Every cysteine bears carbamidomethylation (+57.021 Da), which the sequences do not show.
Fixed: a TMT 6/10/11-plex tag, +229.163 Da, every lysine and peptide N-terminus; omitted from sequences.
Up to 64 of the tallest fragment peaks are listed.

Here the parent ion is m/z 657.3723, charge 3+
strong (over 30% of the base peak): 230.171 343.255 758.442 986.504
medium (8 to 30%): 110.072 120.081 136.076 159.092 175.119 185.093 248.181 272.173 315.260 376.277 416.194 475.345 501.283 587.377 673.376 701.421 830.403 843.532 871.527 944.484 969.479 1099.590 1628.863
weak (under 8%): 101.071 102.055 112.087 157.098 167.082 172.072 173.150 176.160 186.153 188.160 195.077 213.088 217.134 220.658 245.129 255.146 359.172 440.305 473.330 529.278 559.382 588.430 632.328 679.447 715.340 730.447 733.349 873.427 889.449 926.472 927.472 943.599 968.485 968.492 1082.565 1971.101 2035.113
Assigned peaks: {"y1 +R": 175.119, "y2 +P": 272.173, "y6": 673.376, "y8 +SE": 889.449, "y9 +P": 986.504, "y10 +I": 1099.590, "b1 +L": 343.255, "b2 +P": 440.305, "b3 +F": 587.377, "b4 +N": 701.421, "b5 +G": 758.442, "b6 +I": 871.527, "y2-NH3": 255.146, "y9-H2O": 968.492, "y9-NH3": 969.479, "y10-NH3": 1082.565, "a1": 315.260, "a3": 559.382, "a5": 730.447, "a6": 843.532, "int PS-CO": 157.098, "int PS-H2O": 167.082, "int NG": 172.072, "int PS": 185.093, "int PF-CO": 217.134, "int PF": 245.129, "int PFN": 359.172, "int PFNG": 416.194, "int PFNGI": 529.278, "immonium E": 102.055, "immonium R-NH3": 112.087, "immonium F": 120.081, "intact tag": 230.171}
Rank 1: LPFNGIIPSESASRPR
Est. probability: 99%
Modifications: only the fixed ones
Elemental formula: C85[13C]4H145N24[15N]O25
Calculated mass: 1969.0948 Da
Precursor error: +0.1 ppm
Source protein: Protein lin-54 homolog (LIN54, Q6MZP7)
Residues the ladder does not order: S9-E10, S11-R14

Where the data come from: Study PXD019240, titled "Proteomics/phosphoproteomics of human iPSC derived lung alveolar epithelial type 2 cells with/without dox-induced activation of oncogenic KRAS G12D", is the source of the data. Sample: Homo sapiens. Conditions of this sample: strain: iPSC line with NKX2-1 GFP and SFTPC tdTomato reporters; material: iPSC-derived alveolar epithelial type 2 cells; genotype: doxycycline-inducible KRAS G12D in AAVS1; extract: whole proteome; tmt mix: doxycycline vs vehicle. Protease used: trypsin. Tandem mass spectra were obtained on Q Exactive HF-X. Fragment m/z values are singly charged equivalents where a charge could be assigned, and as recorded otherwise.